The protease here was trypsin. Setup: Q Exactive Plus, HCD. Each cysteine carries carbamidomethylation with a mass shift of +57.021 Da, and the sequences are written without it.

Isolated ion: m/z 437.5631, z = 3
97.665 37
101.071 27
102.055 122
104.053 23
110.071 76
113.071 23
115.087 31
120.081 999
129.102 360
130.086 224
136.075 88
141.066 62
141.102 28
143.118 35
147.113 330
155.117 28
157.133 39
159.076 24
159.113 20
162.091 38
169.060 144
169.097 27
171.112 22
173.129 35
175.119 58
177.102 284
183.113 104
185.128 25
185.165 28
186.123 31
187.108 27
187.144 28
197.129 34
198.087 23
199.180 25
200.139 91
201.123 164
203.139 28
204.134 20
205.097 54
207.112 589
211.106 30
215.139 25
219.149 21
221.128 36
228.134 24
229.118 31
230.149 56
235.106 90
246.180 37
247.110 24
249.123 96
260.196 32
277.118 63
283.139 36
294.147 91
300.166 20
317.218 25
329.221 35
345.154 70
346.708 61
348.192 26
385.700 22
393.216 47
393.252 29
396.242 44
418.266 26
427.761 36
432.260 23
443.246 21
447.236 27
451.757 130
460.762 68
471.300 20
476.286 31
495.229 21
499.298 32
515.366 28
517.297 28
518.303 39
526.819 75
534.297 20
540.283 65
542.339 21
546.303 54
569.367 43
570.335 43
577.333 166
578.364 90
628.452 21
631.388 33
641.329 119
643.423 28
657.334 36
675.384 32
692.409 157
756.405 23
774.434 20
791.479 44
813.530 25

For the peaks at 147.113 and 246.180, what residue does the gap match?
The match is valine (V): gap 99.067, residue mass 99.068.

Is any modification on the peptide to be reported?
No.

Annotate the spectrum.
immonium F (120.081), y1-H2O (129.102), y1 (147.113), y1-NH3 (130.086), y6 (692.409), b2-H2O (169.060), y8-H2O 2+ (451.757), a1 (102.055), y5 (578.364), y8 2+ (460.762), y6 2+ (346.708), y7 2+ (396.242), y7 (791.479), y2 (246.180), y3 2+ (197.129), y6-NH3 (675.384), y3 (393.252), internal NGKF (447.236), a2 (159.076), internal GKFV (432.260), internal NGK (300.166), y9 2+ (534.297)

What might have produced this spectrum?
EGGFEVNGKFVK (confident)

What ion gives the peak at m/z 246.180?
What appears at m/z 246.180 is y2, namely the last 2 residues (VK), charge 1+.